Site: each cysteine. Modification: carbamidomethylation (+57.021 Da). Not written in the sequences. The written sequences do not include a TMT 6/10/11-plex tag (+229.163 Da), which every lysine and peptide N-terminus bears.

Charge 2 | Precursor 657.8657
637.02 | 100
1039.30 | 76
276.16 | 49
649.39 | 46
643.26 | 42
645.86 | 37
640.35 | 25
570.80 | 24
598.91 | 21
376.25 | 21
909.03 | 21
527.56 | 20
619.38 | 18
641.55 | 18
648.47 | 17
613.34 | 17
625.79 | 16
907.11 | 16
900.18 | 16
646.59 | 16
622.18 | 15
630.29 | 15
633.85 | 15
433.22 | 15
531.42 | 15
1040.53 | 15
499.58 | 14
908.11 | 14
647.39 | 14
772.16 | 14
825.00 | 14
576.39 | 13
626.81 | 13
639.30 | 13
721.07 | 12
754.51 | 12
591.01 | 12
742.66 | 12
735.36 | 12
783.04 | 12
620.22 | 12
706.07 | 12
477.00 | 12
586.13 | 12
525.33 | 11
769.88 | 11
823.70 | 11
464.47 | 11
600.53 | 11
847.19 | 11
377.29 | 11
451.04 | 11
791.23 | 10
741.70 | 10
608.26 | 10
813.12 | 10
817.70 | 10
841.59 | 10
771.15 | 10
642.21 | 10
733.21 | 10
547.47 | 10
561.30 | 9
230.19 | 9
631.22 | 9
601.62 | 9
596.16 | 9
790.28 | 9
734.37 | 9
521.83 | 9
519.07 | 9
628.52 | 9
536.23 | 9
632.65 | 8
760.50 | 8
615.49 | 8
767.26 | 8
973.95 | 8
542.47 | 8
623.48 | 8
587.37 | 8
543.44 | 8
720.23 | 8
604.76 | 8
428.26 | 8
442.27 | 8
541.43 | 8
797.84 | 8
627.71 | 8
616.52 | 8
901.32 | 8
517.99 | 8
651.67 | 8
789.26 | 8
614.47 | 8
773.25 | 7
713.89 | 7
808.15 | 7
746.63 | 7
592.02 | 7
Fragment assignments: y2 +TR (276.16); y5 +AVD (561.30); b4 (754.51); b7 +AVD (1039.30)
Peptide matches:
- FTLYAVDTR: fairly confident, 90%
Mods: only the fixed ones | Mass error: -1.1 ppm | Explained intensity: 10% | Cleavages seen: 2 of 8 | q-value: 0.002 | Protein match: Astrotactin-2 (ASTN2, O75129) | Residues: 1167-1175 | Organism: Homo sapiens

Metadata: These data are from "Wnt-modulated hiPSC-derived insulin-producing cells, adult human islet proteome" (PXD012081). The sample material stems from Homo sapiens. Sample conditions: run type: fraction series; material: hiPSC-derived pancreatic endocrine cells and adult pancreatic islets (mixed in TMT pool); extract: basic pH reversed-phase peptide fraction. Protein digestion was performed with trypsin. Instrument and fragmentation method: Orbitrap Fusion, CID. Fragment tolerance: 0.5 m/z.